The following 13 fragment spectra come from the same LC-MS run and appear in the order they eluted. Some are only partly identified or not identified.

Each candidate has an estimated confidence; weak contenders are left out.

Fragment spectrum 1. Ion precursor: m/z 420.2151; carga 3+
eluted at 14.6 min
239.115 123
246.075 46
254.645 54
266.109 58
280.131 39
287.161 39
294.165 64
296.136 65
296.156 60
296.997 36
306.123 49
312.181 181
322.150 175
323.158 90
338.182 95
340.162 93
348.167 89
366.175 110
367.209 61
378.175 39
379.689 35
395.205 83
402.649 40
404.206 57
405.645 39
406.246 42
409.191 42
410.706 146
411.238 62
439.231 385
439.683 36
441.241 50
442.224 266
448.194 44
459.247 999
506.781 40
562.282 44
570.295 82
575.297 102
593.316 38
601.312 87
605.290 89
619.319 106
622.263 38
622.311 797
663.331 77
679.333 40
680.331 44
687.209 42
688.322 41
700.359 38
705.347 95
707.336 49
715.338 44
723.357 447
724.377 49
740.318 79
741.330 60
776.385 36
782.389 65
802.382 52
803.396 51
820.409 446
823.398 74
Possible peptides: {"THTVPTYFHR": 0.98}
Residues the ladder does not order: T1-H2, H9-R10
Fragment matches:
y2: 312.181
y3: 459.247
y4: 622.311
y5: 723.357
y6: 820.409
y6(2+): 410.706
b2: 239.115
b3: 340.162
b4: 439.231
y2-H2O: 294.165
y3-NH3: 442.224
y4-NH3: 605.290
y5-H2O: 705.347
y6-NH3: 803.396
y9-H2O(2+): 570.295
b3-H2O: 322.150
b6-H2O: 619.319
b7-H2O: 782.389
a4: 411.238
int(HTV): 338.182

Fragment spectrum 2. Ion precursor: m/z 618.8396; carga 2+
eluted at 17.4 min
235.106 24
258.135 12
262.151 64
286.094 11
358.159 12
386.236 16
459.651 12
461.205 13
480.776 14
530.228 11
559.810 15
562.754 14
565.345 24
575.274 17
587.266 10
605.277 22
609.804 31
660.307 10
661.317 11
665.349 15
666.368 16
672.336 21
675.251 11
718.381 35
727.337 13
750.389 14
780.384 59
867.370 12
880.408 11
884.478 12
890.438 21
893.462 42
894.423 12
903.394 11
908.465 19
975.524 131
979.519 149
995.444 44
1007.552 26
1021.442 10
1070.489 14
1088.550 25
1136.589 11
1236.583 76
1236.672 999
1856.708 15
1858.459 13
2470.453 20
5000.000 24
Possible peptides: {"TRPPLPPTDSR": 0.80, "anything else": 0.20}
Fragment matches:
y2: 262.151
y5: 575.274
y6: 672.336
y9: 979.519
b5: 565.345
b9: 975.524
precursor: 1236.672

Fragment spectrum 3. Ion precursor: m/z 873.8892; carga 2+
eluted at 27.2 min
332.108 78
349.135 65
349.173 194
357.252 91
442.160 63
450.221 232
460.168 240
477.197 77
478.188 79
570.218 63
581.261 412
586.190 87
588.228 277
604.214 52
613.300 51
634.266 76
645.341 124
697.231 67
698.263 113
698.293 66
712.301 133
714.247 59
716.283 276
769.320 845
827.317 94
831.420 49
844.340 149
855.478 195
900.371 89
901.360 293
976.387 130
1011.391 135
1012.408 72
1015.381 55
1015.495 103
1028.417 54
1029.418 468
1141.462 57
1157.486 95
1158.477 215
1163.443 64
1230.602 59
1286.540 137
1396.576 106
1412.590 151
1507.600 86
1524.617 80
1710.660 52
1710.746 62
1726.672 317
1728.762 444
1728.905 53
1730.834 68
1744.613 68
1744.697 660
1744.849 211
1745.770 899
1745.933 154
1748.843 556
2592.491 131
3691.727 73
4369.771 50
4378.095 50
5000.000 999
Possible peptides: {"QC(+57.02)NNSQC(+57.02)PIC(+57.02)QPLK": 0.90}
Residues the ladder does not order: Q1-N4, Q6-C7, P8-I9, C10-Q11, P12-K14
Fragment matches:
y3: 357.252
y5: 645.341
y7: 855.478
y10: 1230.602
b5: 604.214

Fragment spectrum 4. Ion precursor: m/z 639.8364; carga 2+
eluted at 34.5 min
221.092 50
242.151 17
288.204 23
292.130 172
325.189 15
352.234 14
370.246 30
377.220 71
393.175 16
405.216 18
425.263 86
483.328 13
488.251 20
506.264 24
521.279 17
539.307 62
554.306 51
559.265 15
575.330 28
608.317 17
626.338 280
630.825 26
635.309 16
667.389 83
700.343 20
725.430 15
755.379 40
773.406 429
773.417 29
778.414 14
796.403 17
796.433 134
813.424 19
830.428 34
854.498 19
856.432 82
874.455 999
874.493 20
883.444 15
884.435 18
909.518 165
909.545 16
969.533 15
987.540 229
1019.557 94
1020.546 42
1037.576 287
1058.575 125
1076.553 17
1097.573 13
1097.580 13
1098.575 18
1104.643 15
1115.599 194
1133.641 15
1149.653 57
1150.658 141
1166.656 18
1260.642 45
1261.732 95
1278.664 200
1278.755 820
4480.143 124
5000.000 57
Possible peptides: {"YQLTELNELR": 0.65, "anything else": 0.35}
Fragment matches:
y2: 288.204
y6: 773.417
y7: 874.455
y8: 987.540
y9: 1115.599
b2: 292.130
b3: 405.216
b4: 506.264
b5: 635.309
y8-H2O: 969.533
y9-H2O: 1097.580
y9-NH3: 1098.575
b4-H2O: 488.251
a3: 377.220
precursor-H2O(2+): 630.825
precursor: 1278.664
Likely co-fragmented peptide: KLQLELEHLR (2+, m/z 639.88): b3 370.246, y3 425.263, b4 483.328, y4 554.306, y5 667.389, y6 796.433, b7 854.498, y7 909.518, y8 1037.576, b9 1104.643, y9 1150.658

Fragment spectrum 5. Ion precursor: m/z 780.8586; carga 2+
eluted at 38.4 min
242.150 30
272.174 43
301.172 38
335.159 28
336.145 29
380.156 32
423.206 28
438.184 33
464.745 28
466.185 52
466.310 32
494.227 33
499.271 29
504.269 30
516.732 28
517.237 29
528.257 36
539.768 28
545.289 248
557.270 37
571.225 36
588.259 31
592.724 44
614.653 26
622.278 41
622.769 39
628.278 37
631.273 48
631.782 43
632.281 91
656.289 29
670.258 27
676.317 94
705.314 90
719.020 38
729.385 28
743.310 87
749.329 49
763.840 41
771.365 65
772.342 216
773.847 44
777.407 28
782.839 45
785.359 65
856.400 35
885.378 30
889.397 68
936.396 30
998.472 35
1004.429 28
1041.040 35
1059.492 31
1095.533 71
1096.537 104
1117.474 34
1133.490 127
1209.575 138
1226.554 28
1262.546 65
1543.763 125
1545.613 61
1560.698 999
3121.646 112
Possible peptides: {"WLQENNAC(+57.02)PIC(+57.02)R": 0.90}
Residues the ladder does not order: W1-L2, P9-I10, C11-R12
Fragment matches:
y4: 545.289
y5: 705.314
y8: 1004.429
y9: 1133.490
y10(2+): 631.273
b4: 557.270
b6: 785.359
b7: 856.400
b10: 1226.554
y4-NH3: 528.257
y10-H2O(2+): 622.278
y10-NH3(2+): 622.769
a2: 272.174
precursor-NH3(2+): 772.342
precursor: 1560.698

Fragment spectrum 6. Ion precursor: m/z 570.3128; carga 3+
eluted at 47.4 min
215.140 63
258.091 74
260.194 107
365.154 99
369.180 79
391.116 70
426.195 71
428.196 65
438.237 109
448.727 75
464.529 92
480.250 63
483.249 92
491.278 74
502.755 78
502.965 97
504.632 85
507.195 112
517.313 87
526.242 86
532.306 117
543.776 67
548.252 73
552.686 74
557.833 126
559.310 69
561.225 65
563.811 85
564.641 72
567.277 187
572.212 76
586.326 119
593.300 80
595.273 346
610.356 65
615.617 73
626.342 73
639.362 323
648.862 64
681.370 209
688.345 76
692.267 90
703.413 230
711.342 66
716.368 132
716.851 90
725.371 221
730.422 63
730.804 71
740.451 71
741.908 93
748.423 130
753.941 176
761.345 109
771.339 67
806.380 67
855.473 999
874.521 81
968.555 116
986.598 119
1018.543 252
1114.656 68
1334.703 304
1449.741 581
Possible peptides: {"DSTKYPLRPLYDLK": 0.98}
Residues the ladder does not order: D1-S2, P6-R8, P9-L10, L13-K14
Fragment matches:
y2: 260.194
y6: 748.423
y9: 1114.656
y9(2+): 557.833
y10(2+): 639.362
y11(2+): 703.413
y12(2+): 753.941
b5: 595.273
b10(2+): 586.326
b11: 1334.703
b12: 1449.741
b12(2+): 725.371
y6-H2O: 730.422
b12-H2O(2+): 716.368
b12-NH3(2+): 716.851
a5: 567.277
precursor-NH3(3+): 564.641

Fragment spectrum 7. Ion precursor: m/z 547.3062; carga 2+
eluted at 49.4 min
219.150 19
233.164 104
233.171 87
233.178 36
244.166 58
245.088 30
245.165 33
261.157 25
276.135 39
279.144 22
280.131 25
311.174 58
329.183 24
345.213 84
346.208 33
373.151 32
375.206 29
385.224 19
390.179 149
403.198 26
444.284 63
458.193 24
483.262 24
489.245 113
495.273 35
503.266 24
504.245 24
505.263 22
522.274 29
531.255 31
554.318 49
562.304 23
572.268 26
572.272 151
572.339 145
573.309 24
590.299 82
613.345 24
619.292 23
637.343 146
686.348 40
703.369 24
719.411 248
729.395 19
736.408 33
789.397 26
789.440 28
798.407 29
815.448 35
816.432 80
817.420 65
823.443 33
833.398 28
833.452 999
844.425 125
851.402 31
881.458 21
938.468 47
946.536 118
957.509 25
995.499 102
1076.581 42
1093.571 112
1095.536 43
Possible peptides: {"FINFQVTPK": 0.99}
Residues the ladder does not order: P8-K9
Fragment matches:
y2: 244.166
y3: 345.213
y4: 444.284
y5: 572.339
y6: 719.411
y7: 833.452
y8: 946.536
b2: 261.157
b3: 375.206
b4: 522.274
y7-H2O: 815.448
y7-NH3: 816.432
a2: 233.164
int(FQ): 276.135
int(QVT-H2O): 311.174
int(QVT): 329.183
int(NFQ): 390.179
int(NFQV): 489.245

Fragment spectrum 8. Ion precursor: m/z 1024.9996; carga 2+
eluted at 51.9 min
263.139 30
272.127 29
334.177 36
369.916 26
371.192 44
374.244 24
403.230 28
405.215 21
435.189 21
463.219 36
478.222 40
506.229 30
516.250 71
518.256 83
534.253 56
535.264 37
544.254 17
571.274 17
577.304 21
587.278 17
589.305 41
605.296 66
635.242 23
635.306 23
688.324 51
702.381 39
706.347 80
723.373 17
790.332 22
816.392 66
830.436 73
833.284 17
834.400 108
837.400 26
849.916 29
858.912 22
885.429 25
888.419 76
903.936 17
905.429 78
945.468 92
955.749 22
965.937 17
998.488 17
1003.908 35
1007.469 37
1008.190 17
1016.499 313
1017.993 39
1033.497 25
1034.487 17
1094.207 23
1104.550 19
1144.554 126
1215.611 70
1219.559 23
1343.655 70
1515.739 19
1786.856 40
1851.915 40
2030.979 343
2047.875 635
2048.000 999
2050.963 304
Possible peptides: {"VYAEAATQEQADQLADAVR": 0.90}
Residues the ladder does not order: V1-Y2, E9-R19
Fragment matches:
y11: 1215.611
y12: 1343.655
y14: 1515.739
y17: 1786.856
b2: 263.139
b3: 334.177
b4: 463.219
b5: 534.253
b6: 605.296
b7: 706.347
b8: 834.400
y10-NH3(2+): 535.264
y17-NH3(2+): 885.429
b5-H2O: 516.250
b6-H2O: 587.278
b7-H2O: 688.324
b8-H2O: 816.392
int(LADA): 371.192
int(YAEA): 435.189

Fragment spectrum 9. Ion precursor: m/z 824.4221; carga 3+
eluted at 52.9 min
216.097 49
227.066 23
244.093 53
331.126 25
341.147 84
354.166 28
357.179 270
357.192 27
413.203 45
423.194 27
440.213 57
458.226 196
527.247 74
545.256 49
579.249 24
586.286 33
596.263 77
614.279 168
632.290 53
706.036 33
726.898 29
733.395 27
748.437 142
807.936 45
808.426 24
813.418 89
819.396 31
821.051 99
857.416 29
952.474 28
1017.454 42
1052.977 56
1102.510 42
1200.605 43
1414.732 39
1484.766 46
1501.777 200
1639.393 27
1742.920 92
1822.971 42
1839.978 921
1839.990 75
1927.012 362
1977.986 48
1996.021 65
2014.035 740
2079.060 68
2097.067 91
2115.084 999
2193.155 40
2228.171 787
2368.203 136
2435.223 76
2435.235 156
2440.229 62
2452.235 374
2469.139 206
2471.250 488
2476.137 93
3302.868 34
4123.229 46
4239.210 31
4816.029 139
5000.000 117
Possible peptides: {"NEITSSSQIPSINTNHPSIIYR": 0.90}
Residues the ladder does not order: N1-E2, S7-P10, S11-H16, P17-R22
Fragment matches:
y6: 748.437
y12: 1414.732
y16: 1839.978
y17: 1927.012
y18: 2014.035
y19: 2115.084
y20: 2228.171
b2: 244.093
b3: 357.179
b4: 458.226
b5: 545.256
b6: 632.290
y18-H2O: 1996.021
y19-H2O: 2097.067
b2-NH3: 227.066
b4-H2O: 440.213
b5-H2O: 527.247
b6-H2O: 614.279
a2: 216.097
precursor: 2471.250

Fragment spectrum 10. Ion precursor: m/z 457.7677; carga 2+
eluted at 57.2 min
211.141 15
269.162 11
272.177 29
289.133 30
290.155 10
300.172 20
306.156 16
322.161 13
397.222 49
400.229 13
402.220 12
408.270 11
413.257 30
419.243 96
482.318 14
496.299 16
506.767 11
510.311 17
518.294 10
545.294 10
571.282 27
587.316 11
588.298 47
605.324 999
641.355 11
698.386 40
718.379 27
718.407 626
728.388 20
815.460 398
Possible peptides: {"VPIWIMR": 0.98}
Residues the ladder does not order: M6-R7
Fragment matches:
y2: 306.156
y3: 419.243
y4: 605.324
y5: 718.407
y6: 815.460
y2-NH3: 289.133
y3-NH3: 402.220
y4-H2O: 587.316
y4-NH3: 588.298
int(IW-CO): 272.177
int(IW): 300.172
int(PIW): 397.222
int(IWI): 413.257
int(PIWI): 510.311

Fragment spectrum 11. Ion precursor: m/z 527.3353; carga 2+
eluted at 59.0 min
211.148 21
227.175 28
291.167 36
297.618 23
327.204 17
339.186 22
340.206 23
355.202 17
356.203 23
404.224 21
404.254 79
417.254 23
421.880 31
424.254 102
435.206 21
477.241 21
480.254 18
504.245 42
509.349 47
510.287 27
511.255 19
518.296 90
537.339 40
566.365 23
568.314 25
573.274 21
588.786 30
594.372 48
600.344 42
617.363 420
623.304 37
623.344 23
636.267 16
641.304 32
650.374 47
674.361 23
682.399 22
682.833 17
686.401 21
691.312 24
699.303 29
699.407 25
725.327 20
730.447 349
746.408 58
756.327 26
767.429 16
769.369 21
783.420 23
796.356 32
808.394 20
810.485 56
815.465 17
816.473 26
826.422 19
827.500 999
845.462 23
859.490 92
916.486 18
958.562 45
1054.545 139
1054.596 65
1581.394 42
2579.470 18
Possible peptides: {"LLPLVNIGSK": 0.95}
Residues the ladder does not order: G8-K10
Fragment matches:
y3: 291.167
y4: 404.254
y5: 518.296
y6: 617.363
y7: 730.447
y8: 827.500
b2: 227.175
int(LVN): 327.204
int(PLVN): 424.254
int(PLVNI): 537.339

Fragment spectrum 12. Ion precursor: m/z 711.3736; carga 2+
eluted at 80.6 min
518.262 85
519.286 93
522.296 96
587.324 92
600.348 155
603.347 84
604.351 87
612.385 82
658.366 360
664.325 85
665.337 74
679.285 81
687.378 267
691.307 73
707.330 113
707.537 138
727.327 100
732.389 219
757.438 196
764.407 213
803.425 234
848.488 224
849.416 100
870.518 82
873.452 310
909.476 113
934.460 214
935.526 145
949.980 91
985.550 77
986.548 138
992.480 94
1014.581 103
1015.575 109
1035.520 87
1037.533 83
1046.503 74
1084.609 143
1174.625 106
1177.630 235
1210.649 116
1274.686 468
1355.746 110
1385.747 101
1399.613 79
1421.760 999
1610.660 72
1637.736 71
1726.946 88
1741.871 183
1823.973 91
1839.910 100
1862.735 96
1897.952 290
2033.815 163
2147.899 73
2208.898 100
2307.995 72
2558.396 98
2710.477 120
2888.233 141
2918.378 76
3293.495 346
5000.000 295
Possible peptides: {"FPYGSIVPLWSR": 0.80, "anything else": 0.20}
Fragment matches:
y5: 658.366
y6: 757.438
y7: 870.518
y9: 1014.581
y10: 1177.630
y11: 1274.686
b6: 665.337
b7: 764.407
precursor: 1421.760

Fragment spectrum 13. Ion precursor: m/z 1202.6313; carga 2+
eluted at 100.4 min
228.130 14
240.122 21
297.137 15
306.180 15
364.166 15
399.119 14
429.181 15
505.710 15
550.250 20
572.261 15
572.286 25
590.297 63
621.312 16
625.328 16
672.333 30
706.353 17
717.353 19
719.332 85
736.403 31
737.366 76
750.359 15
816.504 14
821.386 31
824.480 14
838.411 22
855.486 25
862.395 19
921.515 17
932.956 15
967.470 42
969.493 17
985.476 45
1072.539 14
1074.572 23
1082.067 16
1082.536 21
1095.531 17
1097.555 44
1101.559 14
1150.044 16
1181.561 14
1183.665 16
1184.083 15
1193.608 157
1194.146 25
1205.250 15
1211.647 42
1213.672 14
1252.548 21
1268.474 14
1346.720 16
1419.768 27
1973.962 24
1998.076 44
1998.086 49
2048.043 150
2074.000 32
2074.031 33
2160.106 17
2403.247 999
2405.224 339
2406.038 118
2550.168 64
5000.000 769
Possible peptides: {"FNTNLFTFILPSSFLLGTDEK": 0.85, "anything else": 0.15}
Residues the ladder does not order: F1-L5, P11-K21
Fragment matches:
y11: 1193.608
y13: 1419.768
b5: 590.297
b6: 737.366
b7: 838.411
b8: 985.476
b10: 1211.647
b5-H2O: 572.286
b7-NH3: 821.386
b8-H2O: 967.470

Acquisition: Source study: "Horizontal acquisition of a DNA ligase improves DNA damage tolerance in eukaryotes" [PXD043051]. Organism of origin: Adineta vaga. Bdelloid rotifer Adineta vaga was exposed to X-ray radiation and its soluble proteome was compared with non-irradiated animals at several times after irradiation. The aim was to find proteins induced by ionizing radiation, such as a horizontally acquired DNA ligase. Sample conditions: material: whole animal soluble protein extract. Cleaved with trypsin. The spectra were recorded on timsTOF Pro.